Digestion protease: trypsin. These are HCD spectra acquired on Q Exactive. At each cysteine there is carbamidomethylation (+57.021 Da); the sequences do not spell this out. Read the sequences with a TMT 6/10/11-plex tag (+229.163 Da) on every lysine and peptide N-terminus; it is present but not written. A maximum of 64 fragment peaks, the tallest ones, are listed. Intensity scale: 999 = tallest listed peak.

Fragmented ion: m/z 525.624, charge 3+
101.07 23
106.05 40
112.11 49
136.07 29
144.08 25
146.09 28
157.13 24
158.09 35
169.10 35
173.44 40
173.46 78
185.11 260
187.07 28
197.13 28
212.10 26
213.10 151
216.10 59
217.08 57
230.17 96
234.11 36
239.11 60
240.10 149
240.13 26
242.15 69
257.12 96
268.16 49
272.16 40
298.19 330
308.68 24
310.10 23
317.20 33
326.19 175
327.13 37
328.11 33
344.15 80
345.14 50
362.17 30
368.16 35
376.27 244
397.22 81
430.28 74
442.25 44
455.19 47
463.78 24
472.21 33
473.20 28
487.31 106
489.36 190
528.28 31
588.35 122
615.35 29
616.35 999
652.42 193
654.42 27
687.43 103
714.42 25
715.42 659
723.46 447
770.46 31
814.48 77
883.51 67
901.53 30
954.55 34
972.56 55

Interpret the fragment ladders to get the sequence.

Charge 3+ and m/z 525.624 put the neutral mass of the precursor at 1573.850 Da.

y ladder from the C-terminus, baseline water + proton = 19.018:
y1 106.05: +87.03 = S
y2 234.11: +128.06 = Q
y3 362.17: +128.06 = Q
MH+ exceeds the last y ion by 1212.69, corresponding to an unassigned stretch

b series (read from the N-terminus; start 1.007, a proton):
b1 317.20: +316.19 = S with the terminal +229.16
b2 430.28: +113.08 = L/I
b3 487.31: +57.03 = G
b4 616.35: +129.04 = E
b5 715.42: +99.07 = V
b6 814.48: +99.06 = V
b7 901.53: +87.05 = S
b8 972.56: +71.03 = A

Given the precursor mass, the b ion at 972.56 and the y ion at 362.17 break bonds that are 241.13 apart: possibly L/I + Q (order not shown)

These singly charged ions give only part of the sequence: SLGEVVSA{241.13}QQS. L stands for leucine or isoleucine, which have the same mass.

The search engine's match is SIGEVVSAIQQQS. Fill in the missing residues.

241.13 Da is IQ, whose residues add up to 241.143.
The whole peptide comes to 1573.851 Da, against 1573.850 measured.

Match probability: 0.99
Fragment ions: immonium Q at 101.07; y(1) at 106.05; internal GE at 187.07; y(2)-H2O at 216.10; y(2)-NH3 at 217.08; intact tag at 230.17; y(2) at 234.11; internal IQ at 242.15; internal QQ at 257.12; internal SAI at 272.16; b(1) at 317.20; y(3)-H2O at 344.15; y(3)-NH3 at 345.14; y(3) at 362.17; b(2) at 430.28; y(4)-H2O at 472.21; y(4)-NH3 at 473.20; b(3) at 487.31; a(4) at 588.35; b(4) at 616.35; a(5) at 687.43; b(5) at 715.42; b(6) at 814.48; b(7)-H2O at 883.51; b(7) at 901.53; b(8)-H2O at 954.55; b(8) at 972.56